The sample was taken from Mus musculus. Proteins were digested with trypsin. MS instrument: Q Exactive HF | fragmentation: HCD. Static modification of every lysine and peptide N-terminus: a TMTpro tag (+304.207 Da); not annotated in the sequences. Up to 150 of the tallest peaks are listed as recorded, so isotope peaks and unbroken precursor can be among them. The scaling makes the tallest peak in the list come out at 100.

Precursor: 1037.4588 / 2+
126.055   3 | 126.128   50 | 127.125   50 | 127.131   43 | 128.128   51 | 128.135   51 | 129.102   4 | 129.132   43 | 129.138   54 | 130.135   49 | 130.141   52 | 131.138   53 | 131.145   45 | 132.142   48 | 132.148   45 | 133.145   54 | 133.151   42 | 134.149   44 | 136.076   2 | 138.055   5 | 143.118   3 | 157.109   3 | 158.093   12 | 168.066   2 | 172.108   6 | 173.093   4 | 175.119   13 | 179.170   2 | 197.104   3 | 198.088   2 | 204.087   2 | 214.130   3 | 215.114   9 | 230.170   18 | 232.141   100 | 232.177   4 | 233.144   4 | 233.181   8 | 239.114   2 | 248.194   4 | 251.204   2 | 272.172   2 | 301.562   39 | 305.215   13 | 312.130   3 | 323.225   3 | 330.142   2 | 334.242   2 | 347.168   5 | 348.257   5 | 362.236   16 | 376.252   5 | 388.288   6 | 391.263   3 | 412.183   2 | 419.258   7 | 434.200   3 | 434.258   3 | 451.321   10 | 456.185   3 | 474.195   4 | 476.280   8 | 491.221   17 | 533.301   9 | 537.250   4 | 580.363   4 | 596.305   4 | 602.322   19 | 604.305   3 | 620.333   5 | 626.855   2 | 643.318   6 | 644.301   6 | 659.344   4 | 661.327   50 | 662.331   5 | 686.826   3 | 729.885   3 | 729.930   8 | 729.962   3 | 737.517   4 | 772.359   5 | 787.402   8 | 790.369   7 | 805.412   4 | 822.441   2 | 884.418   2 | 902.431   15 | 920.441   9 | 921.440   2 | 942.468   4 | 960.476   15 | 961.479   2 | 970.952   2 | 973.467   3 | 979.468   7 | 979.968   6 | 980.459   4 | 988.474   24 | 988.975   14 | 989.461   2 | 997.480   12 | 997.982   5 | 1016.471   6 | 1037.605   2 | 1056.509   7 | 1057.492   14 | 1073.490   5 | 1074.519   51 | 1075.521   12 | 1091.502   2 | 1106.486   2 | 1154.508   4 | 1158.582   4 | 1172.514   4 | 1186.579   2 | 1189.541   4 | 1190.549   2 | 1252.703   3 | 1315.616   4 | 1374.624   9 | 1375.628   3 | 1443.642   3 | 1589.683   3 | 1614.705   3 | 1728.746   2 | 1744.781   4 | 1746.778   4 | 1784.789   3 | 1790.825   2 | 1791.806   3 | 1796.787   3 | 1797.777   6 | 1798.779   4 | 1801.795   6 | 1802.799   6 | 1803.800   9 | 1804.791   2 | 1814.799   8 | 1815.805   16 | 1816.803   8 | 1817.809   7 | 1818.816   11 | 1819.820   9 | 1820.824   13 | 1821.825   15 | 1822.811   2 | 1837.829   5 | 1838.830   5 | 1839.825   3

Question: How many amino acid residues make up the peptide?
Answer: The peptide is 19 residues long.

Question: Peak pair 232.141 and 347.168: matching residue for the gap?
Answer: Delta = 115.027; match: aspartate (D) (residue mass 115.027).

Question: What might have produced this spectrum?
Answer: GGGGS[+79.9663]GQDNGLEGLGSDGR
Estimated probability: 99%

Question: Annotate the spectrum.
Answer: 126.128 reporter, 127.125 reporter, 127.131 reporter, 128.128 reporter, 128.135 reporter, 129.132 reporter, 129.138 reporter, 130.135 reporter, 130.141 reporter, 131.138 reporter, 131.145 reporter, 132.142 reporter, 132.148 reporter, 133.145 reporter, 133.151 reporter, 134.149 reporter, 157.109 y1-H2O, 158.093 y1-NH3, 175.119 y1, 214.130 y2-H2O, 215.114 y2-NH3, 232.141 y2, 233.144 y2 isotope, 305.215 tag ion, 330.142 y3-NH3, 334.242 a1, 347.168 y3, 362.236 b1, 391.263 a2, 419.258 b2, 434.200 y4, 474.195 y5-NH3, 476.280 b3, 491.221 y5, 533.301 b4, 602.322 b5-H3PO4, 604.305 y6, 643.318 y7-H2O, 644.301 y7-NH3, 659.344 b6-H3PO4, 661.327 y7, 662.331 y7 isotope, 772.359 y8-H2O, 787.402 b7-H3PO4, 790.369 y8, 902.431 b8-H3PO4, 942.468 y10-H2O, 960.476 y10, 961.479 y10 isotope, 988.474 p-H3PO4++, 988.975 p-H3PO4++ isotope, 1016.471 b9-H3PO4, 1056.509 y11-H2O, 1057.492 y11-NH3, 1073.490 b10-H3PO4, 1074.519 y11, 1075.521 y11 isotope, 1172.514 y12-NH3, 1186.579 b11-H3PO4, 1189.541 y12, 1190.549 y12 isotope, 1315.616 b12-H3PO4, 1374.624 y14, 1375.628 y14 isotope, 1443.642 y15-H3PO4, 1614.705 y18-H3PO4

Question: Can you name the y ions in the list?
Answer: y1, y2, y3, y4, y5, y6, y7, y8, y10, y11, y12 and y14.

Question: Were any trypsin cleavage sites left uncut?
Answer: None present.

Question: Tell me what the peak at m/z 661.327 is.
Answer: The ion observed at m/z 661.327 is y7. It represents the last 7 residues (GLGSDGR), charge 1+.

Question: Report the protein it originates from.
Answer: U1 small nuclear ribonucleoprotein 70 kDa (Snrnp70, Q62376), residues 404 to 422.